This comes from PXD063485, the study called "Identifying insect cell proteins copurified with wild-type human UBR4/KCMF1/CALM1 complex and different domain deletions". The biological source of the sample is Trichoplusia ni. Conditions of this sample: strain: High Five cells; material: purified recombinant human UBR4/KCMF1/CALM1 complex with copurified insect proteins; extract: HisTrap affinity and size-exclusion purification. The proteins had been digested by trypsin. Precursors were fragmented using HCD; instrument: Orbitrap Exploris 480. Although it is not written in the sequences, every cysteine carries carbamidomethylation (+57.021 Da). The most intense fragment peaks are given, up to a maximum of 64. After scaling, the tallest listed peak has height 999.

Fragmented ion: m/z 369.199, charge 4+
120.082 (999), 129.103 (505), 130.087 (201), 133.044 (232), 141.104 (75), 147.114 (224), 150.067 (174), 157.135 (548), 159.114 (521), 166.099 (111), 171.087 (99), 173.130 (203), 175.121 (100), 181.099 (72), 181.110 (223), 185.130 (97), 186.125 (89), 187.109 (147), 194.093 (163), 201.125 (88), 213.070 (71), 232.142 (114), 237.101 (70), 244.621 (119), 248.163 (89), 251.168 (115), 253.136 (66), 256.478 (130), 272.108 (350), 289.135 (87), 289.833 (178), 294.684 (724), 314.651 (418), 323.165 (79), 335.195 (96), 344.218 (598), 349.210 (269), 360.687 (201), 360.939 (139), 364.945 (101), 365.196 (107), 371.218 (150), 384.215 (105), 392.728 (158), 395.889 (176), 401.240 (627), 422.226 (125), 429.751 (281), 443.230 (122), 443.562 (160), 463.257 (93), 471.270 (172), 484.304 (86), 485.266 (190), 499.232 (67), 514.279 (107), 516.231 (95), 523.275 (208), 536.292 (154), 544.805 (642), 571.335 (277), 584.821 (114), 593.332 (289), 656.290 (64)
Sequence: KCPFT[-18.0106]GNVSIRGR [high, 90%]
Explained intensity: 60%
Source protein: Small ribosomal subunit protein uS17 (LOC113499276, A0A7E5W4F0)
Taxon: Trichoplusia ni
Measured neutral mass: 1472.767 Da
Order not shown by the fragments: K1-C2
Peaks accounted for:
m/z 120.082: imm(F)
m/z 130.087: y(3)+++
m/z 133.044: imm(C(cam))
m/z 159.114: VS-CO internal
m/z 173.130: SI-CO internal
m/z 175.121: y(1)
m/z 187.109: VS internal
m/z 201.125: SI internal
m/z 232.142: y(2)
m/z 251.168: y(4)++
m/z 272.108: b(2)-NH3
m/z 289.135: b(2)
m/z 294.684: y(5)++
m/z 344.218: y(6)++
m/z 364.945: prec-NH3++++
m/z 365.196: prec-NH3++++ isotope
m/z 371.218: y(3)-NH3
m/z 392.728: y(7)-NH3++
m/z 395.889: y(11)+++
m/z 401.240: y(7)++
m/z 429.751: y(8)++
m/z 471.270: y(9)++
m/z 484.304: y(4)-NH3
m/z 499.232: PFT[-18.0106]GN internal
m/z 516.231: b(4)-NH3
m/z 536.292: y(10)-NH3++
m/z 544.805: y(10)++
m/z 571.335: y(5)-NH3
m/z 584.821: y(11)-NH3++
m/z 593.332: y(11)++
m/z 656.290: b(6)-NH3